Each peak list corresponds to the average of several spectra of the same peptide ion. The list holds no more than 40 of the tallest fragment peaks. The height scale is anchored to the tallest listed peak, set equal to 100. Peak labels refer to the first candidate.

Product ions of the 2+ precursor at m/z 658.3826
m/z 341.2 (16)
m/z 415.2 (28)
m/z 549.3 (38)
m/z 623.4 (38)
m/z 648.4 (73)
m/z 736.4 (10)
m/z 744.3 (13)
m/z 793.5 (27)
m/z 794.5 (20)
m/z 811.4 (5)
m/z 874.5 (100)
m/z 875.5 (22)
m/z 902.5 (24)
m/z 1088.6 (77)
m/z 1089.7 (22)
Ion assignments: 549.3: y5+; 648.4: y6+; 744.3: y7-NH3+; 874.5: y8+; 875.5: y8+ M+1; 1088.6: y10+; 1089.7: y10+ M+1
Peptide call: NLTILIVGETSR [probable, 90%]
PTMs: none
Formula: C57H102N16O19
Share of listed intensity explained: 67%
Bonds covered: 4 of 11
Protein match: Phosphoethanolamine transferase EptA (eptA, P30845)
Species: Escherichia coli
Residues whose order the peaks leave open: N1-L2, T3-I4, G8-R12

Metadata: This sample is of Escherichia coli origin. Fragmentation | HCD. MS2 resolution: low (0.5 m/z tolerance).